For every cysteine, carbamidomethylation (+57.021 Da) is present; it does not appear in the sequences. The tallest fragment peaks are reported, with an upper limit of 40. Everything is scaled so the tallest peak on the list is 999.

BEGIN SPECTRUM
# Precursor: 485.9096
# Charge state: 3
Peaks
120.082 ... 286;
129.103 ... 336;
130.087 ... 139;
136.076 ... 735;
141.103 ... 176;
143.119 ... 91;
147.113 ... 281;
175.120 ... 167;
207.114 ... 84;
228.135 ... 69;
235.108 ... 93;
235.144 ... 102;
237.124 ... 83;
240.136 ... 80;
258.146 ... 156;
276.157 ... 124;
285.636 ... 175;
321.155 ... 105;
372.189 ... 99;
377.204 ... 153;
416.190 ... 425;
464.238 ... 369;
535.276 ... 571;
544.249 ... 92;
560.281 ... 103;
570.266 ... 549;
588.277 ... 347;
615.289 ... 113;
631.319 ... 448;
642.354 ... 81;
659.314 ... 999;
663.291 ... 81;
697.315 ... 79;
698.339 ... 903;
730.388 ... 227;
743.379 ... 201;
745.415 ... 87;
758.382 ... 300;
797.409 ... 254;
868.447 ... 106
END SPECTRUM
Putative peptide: RSGDATAVYASTEK [confident, 99%]
Elemental formula: C60H98N18O24 | Calculated mass: 1454.7001 Da | Share of listed intensity explained: 81% | Cleavages seen: 9 of 13 | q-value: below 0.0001 | Measured neutral mass: 1454.707 Da | Order taken from the database: R1-D4, A5-T6
Fragment matches:
b(7)	659.314
y(6)	698.339
Imm-Y	136.076
y(5)	535.276
b(6)-H2O	570.266
a(7)	631.319
b(4)	416.190
y(4)	464.238
b(6)	588.277
y(1)-H2O	129.103
b(8)	758.382
y(1)	147.113
y(7)	797.409
a(8)	730.388
b(6)-H2O++	285.636
y(2)-H2O	258.146
y(3)	377.204
y(1)-NH3	130.087
y(2)	276.157
y(8)	868.447
b(7)-H2O++	321.155
a(6)	560.281
internal YA	235.108
internal YA-CO	207.114

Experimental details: Taxonomy: Arabidopsis thaliana. Recorded for this sample: strain: Col-0; genotype: wild type; material: seedlings (cotyledons); treatment: lincomycin; time: 6 days after sowing; extract: soluble protein fraction. Protein cleavage by trypsin. The spectra were recorded on Q Exactive.